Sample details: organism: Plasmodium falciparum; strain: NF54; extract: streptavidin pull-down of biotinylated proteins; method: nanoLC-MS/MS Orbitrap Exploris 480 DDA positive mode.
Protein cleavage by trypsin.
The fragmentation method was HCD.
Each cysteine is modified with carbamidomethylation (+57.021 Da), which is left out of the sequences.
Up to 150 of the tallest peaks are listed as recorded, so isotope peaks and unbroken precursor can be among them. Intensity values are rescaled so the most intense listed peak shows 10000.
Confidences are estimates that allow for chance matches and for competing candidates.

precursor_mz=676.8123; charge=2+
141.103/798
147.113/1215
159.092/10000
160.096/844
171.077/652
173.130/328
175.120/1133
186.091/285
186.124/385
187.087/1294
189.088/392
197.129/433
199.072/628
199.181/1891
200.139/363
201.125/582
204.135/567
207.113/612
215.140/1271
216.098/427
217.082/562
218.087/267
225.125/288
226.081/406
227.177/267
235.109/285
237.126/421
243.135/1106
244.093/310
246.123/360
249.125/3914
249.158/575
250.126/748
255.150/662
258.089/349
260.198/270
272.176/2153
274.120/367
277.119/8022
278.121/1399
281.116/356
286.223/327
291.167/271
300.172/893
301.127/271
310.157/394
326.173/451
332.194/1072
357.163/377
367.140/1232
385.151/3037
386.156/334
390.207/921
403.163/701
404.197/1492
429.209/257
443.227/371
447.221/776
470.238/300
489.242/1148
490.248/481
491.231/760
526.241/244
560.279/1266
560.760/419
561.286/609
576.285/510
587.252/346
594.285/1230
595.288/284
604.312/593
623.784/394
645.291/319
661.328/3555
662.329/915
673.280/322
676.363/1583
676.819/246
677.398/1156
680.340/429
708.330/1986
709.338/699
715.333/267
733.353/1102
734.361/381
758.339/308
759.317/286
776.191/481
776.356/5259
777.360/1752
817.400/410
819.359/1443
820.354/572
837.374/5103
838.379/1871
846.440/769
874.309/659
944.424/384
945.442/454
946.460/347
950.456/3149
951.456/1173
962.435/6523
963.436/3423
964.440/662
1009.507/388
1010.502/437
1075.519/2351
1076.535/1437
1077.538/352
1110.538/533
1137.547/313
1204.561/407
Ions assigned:
159.092: imm(W)
837.374: y7
950.456: y8
385.151: b3-H2O
708.330: y6
838.379: y7 13C
819.359: y7-H2O
594.285: y5
147.113: y1
951.456: y8 13C
332.194: y3
160.096: imm(W) 13C
447.221: y4
403.163: b3
709.338: y6 13C
199.072: b2-H2O
201.125: y2-NH3
217.082: b2
576.285: y5-H2O
189.088: a2
200.139: y2-H2O
386.156: b3-H2O 13C
645.291: b5
595.288: y5 13C
429.209: y4-H2O
Putative peptide: ESWIENFDNAK
Confidence in the match: 99%
PTMs: none